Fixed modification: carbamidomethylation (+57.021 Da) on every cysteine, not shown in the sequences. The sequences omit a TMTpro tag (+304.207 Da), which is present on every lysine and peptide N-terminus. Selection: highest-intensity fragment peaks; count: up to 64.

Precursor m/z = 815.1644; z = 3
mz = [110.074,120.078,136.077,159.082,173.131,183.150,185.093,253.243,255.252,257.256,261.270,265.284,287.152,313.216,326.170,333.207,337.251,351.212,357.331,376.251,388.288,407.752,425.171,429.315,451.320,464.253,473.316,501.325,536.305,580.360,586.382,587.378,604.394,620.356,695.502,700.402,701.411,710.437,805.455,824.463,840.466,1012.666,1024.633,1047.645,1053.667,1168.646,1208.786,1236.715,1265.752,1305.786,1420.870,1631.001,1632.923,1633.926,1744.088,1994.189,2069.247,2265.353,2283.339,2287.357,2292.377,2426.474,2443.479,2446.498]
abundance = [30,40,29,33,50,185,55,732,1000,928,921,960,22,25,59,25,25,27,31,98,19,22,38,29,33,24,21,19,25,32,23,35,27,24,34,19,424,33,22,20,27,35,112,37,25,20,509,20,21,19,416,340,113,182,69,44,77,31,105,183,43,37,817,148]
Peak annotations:
y_1 451.320
y_2 580.360
y_3 1012.666
y_5 1208.786
y_7 1420.870
y_9 1631.001
y_10 1744.088
b_1 376.251
First choice: APLNIPIPDPVKEK (fairly confident, 90%)
Modified residues: only the fixed ones; Elemental formula: C95[13C]21H194N20[15N]6O29; Precursor error: -13.0 ppm; Share of listed intensity explained: 16%; Taxon: Cricetulus griseus; Observed mass: 2442.471 Da; Residues whose order the peaks leave open: P2-N4, P6-I7, P8-D9, P10-V11

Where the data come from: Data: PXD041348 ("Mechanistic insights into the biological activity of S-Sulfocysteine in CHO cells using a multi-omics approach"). Sample: Cricetulus griseus. Conditions of this sample: run type: fraction series; strain: CHO-K1 GS; material: cells; extract: tryptic peptides, high pH reversed-phase fraction; fraction: fraction 3. Digestion: trypsin. What were the spectra measured on? timsTOF Pro.